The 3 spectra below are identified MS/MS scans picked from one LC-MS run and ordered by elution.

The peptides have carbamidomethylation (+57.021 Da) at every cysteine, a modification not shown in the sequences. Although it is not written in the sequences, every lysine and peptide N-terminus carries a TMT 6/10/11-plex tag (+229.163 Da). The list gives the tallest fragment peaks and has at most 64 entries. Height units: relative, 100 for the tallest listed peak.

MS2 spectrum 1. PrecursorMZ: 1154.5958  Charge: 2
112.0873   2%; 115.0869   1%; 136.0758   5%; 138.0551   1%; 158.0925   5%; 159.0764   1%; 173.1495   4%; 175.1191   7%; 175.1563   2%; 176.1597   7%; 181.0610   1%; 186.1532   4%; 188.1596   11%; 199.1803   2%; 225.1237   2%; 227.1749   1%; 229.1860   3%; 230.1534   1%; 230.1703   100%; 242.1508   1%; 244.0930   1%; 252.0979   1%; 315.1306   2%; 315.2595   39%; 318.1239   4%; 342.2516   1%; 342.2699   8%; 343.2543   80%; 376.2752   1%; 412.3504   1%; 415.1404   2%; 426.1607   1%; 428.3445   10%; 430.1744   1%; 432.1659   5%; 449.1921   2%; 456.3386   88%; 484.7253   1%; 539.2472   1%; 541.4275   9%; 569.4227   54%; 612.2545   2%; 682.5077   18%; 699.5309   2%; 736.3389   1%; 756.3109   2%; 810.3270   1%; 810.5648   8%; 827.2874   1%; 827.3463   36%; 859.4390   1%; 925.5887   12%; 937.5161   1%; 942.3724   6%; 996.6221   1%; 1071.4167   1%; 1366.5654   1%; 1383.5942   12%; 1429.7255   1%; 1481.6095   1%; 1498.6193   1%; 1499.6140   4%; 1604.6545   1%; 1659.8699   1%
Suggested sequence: ILIIQN(+0.98)AQLEDAGSYNCR
Estimated confidence: very strong
Close rivals: none
Elemental formula: C96[13C]4H163N26[15N]O33S
Error: +1.7 ppm
Share of listed intensity explained: 88%
Fragment assignments:
112.0873   2% = imm. R-NH3; 115.0869   1% = unassigned; 136.0758   5% = imm. Y; 138.0551   1% = unassigned; 158.0925   5% = y1-NH3; 159.0764   1% = unassigned; 173.1495   4% = unassigned; 175.1191   7% = y1; 175.1563   2% = unassigned; 176.1597   7% = unassigned; 181.0610   1% = unassigned; 186.1532   4% = unassigned; 188.1596   11% = unassigned; 199.1803   2% = int LI-CO; 225.1237   2% = unassigned; 227.1749   1% = int LI; 229.1860   3% = unassigned; 230.1534   1% = unassigned; 230.1703   100% = intact tag; 242.1508   1% = int IQ; 244.0930   1% = int QN(+0.98); 252.0979   1% = unassigned; 315.1306   2% = int QN(+0.98)A; 315.2595   39% = a1; 318.1239   4% = y2-NH3; 342.2516   1% = unassigned; 342.2699   8% = unassigned; 343.2543   80% = b1; 376.2752   1% = unassigned; 412.3504   1% = unassigned; 415.1404   2% = unassigned; 426.1607   1% = unassigned; 428.3445   10% = a2; 430.1744   1% = unassigned; 432.1659   5% = y3-NH3; 449.1921   2% = y3; 456.3386   88% = b2; 484.7253   1% = unassigned; 539.2472   1% = unassigned; 541.4275   9% = a3; 569.4227   54% = b3; 612.2545   2% = y4; 682.5077   18% = b4; 699.5309   2% = unassigned; 736.3389   1% = unassigned; 756.3109   2% = y6; 810.3270   1% = y7-NH3; 810.5648   8% = b5; 827.2874   1% = unassigned; 827.3463   36% = y7; 859.4390   1% = unassigned; 925.5887   12% = b6; 937.5161   1% = unassigned; 942.3724   6% = y8; 996.6221   1% = b7; 1071.4167   1% = y9; 1366.5654   1% = y12-NH3; 1383.5942   12% = y12; 1429.7255   1% = unassigned; 1481.6095   1% = unassigned; 1498.6193   1% = y13; 1499.6140   4% = unassigned; 1604.6545   1% = unassigned; 1659.8699   1% = unassigned

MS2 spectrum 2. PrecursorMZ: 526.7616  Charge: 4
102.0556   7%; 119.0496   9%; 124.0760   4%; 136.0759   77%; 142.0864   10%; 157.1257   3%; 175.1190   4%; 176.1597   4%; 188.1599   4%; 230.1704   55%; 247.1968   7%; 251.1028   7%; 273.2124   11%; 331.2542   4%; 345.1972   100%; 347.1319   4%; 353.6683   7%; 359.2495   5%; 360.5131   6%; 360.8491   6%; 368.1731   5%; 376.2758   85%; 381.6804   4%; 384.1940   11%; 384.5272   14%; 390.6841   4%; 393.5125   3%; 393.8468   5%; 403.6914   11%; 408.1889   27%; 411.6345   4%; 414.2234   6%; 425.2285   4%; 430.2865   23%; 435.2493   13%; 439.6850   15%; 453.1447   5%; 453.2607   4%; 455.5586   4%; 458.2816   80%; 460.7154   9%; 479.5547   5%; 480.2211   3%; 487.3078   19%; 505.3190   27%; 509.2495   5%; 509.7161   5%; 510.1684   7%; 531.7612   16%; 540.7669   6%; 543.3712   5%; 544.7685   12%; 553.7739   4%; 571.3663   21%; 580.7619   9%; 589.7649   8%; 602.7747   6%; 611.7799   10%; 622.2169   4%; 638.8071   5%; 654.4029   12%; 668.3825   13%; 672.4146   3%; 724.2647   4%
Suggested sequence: DLLTAYYDVDYEK + a calcium ion in place of two protons (+37.947 Da) (site open)
Estimated confidence: strong
Close rivals: none
Fragment assignments:
102.0556   7% = imm. E; 119.0496   9% = unassigned; 124.0760   4% = unassigned; 136.0759   77% = imm. Y; 142.0864   10% = unassigned; 157.1257   3% = unassigned; 175.1190   4% = unassigned; 176.1597   4% = unassigned; 188.1599   4% = unassigned; 230.1704   55% = intact tag; 247.1968   7% = unassigned; 251.1028   7% = unassigned; 273.2124   11% = unassigned; 331.2542   4% = unassigned; 345.1972   100% = b1; 347.1319   4% = unassigned; 353.6683   7% = unassigned; 359.2495   5% = y1-NH3; 360.5131   6% = unassigned; 360.8491   6% = unassigned; 368.1731   5% = unassigned; 376.2758   85% = y1; 381.6804   4% = unassigned; 384.1940   11% = unassigned; 384.5272   14% = unassigned; 390.6841   4% = unassigned; 393.5125   3% = unassigned; 393.8468   5% = unassigned; 403.6914   11% = unassigned; 408.1889   27% = unassigned; 411.6345   4% = unassigned; 414.2234   6% = unassigned; 425.2285   4% = unassigned; 430.2865   23% = a2; 435.2493   13% = unassigned; 439.6850   15% = unassigned; 453.1447   5% = unassigned; 453.2607   4% = unassigned; 455.5586   4% = unassigned; 458.2816   80% = b2; 460.7154   9% = y5++; 479.5547   5% = unassigned; 480.2211   3% = unassigned; 487.3078   19% = y2-H2O; 505.3190   27% = y2; 509.2495   5% = unassigned; 509.7161   5% = y6-NH3++; 510.1684   7% = unassigned; 531.7612   16% = unassigned; 540.7669   6% = unassigned; 543.3712   5% = a3; 544.7685   12% = unassigned; 553.7739   4% = unassigned; 571.3663   21% = b3; 580.7619   9% = unassigned; 589.7649   8% = unassigned; 602.7747   6% = unassigned; 611.7799   10% = unassigned; 622.2169   4% = unassigned; 638.8071   5% = unassigned; 654.4029   12% = b4-H2O; 668.3825   13% = y3; 672.4146   3% = b4; 724.2647   4% = unassigned

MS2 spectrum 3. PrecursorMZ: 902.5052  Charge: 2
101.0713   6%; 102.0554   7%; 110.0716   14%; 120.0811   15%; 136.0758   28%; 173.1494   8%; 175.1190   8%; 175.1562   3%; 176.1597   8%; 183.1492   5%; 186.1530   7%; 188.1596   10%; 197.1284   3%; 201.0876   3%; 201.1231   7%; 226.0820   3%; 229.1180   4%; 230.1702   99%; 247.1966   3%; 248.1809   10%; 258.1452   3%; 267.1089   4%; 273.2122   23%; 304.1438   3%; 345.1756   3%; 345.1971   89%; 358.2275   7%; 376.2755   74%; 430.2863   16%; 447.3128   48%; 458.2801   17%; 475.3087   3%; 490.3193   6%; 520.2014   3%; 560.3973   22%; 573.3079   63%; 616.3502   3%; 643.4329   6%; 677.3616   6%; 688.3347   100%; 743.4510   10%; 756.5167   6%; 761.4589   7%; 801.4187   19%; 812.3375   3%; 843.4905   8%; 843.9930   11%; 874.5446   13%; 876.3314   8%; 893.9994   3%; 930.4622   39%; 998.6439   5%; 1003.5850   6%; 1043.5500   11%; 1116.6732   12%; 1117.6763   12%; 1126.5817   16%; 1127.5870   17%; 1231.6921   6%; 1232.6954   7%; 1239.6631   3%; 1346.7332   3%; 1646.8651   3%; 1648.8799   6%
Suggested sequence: DVEDLQ(+0.98)RDKAR
Estimated confidence: strong
Close rivals: none
Elemental formula: C70[13C]8H132N20[15N]2O26
Error: +3.7 ppm
Share of listed intensity explained: 49%
Fragment assignments:
101.0713   6% = unassigned; 102.0554   7% = imm. E; 110.0716   14% = unassigned; 120.0811   15% = unassigned; 136.0758   28% = unassigned; 173.1494   8% = unassigned; 175.1190   8% = y1; 175.1562   3% = unassigned; 176.1597   8% = unassigned; 183.1492   5% = unassigned; 186.1530   7% = unassigned; 188.1596   10% = unassigned; 197.1284   3% = unassigned; 201.0876   3% = unassigned; 201.1231   7% = unassigned; 226.0820   3% = unassigned; 229.1180   4% = unassigned; 230.1702   99% = intact tag; 247.1966   3% = unassigned; 248.1809   10% = unassigned; 258.1452   3% = unassigned; 267.1089   4% = unassigned; 273.2122   23% = unassigned; 304.1438   3% = unassigned; 345.1756   3% = unassigned; 345.1971   89% = b1; 358.2275   7% = unassigned; 376.2755   74% = unassigned; 430.2863   16% = unassigned; 447.3128   48% = unassigned; 458.2801   17% = unassigned; 475.3087   3% = unassigned; 490.3193   6% = unassigned; 520.2014   3% = unassigned; 560.3973   22% = unassigned; 573.3079   63% = b3; 616.3502   3% = y8++; 643.4329   6% = unassigned; 677.3616   6% = unassigned; 688.3347   100% = b4; 743.4510   10% = unassigned; 756.5167   6% = unassigned; 761.4589   7% = unassigned; 801.4187   19% = b5; 812.3375   3% = unassigned; 843.4905   8% = unassigned; 843.9930   11% = unassigned; 874.5446   13% = y5; 876.3314   8% = unassigned; 893.9994   3% = unassigned; 930.4622   39% = b6; 998.6439   5% = unassigned; 1003.5850   6% = y6; 1043.5500   11% = unassigned; 1116.6732   12% = y7; 1117.6763   12% = y7 M+1; 1126.5817   16% = unassigned; 1127.5870   17% = unassigned; 1231.6921   6% = y8; 1232.6954   7% = y8 M+1; 1239.6631   3% = unassigned; 1346.7332   3% = unassigned; 1646.8651   3% = unassigned; 1648.8799   6% = unassigned

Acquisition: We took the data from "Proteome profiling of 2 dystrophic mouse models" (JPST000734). The sample analysed here came from Mus musculus. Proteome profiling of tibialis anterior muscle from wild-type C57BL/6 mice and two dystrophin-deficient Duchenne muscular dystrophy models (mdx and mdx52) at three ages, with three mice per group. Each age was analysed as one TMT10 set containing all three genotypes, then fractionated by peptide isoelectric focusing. Conditions of this sample: strain: C57BL/6 background; material: tibialis anterior muscle; health: mixed: healthy and Duchenne muscular dystrophy models; multiplexed genotypes: wild type, mdx, mdx52 (3 mice each); fraction: IEF fraction 06. Digestion protease: trypsin. Peptides were fragmented with HCD and the spectra were recorded on Q Exactive.